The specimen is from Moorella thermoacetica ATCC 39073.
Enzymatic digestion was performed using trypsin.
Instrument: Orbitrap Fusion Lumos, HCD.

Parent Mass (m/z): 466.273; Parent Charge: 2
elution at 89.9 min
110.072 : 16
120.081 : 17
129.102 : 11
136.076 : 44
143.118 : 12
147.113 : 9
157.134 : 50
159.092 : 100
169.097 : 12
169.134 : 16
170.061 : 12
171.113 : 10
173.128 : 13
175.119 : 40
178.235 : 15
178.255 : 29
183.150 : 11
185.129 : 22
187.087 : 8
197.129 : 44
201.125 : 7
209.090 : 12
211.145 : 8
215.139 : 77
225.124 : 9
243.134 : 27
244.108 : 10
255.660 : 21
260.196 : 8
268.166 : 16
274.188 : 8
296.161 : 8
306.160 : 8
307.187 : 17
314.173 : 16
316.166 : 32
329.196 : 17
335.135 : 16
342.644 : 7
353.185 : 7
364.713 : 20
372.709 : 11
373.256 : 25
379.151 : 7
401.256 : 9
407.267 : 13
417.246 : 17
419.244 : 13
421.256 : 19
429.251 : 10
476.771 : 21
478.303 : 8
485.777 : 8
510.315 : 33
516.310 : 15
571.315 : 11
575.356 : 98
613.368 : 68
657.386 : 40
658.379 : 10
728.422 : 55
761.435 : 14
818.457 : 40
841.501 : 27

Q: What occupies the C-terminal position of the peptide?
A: Lysine, i.e. K.

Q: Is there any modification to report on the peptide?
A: No modification to report.

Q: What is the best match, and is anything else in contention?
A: LGWPAFLK
Confidence in the match: 99%
Other candidates: none in contention

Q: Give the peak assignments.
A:
147.113 y1
260.196 y2
407.267 y3
478.303 y4
575.356 y5
761.435 y6
818.457 y7
171.113 b2
129.102 y1-H2O
372.709 y6-NH3 2+
143.118 a2
329.196 a3
316.166 internal-PAF
429.251 internal-PAFL
120.081 imm(F)
159.092 imm(W)
Probably mixed in: ELAIELAFHVVR, 3+, precursor 466.27. Ions: y1 175.119, b2 243.134, y2 274.188, b3 314.173, y3 373.256, y4 510.315, y5 657.386, y6 728.422, y7 841.501